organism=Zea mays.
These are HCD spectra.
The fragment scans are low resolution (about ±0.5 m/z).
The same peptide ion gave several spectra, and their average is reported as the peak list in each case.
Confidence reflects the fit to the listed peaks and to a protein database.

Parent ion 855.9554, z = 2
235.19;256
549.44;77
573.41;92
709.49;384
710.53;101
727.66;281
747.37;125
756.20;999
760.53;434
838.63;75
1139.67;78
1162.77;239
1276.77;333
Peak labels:
b5	549.44
y6	709.49
y6 isotope	710.53
y13-H2O++ or y13-NH3++	747.37
y13++	756.20
b10	1139.67
y10	1162.77
y11	1276.77
First choice: AEPHNQVILHPTQAR (prob. 50%); or AEPHNQVIIHPTQAR (prob. 40%)
These differ only by I and L, which have the same mass.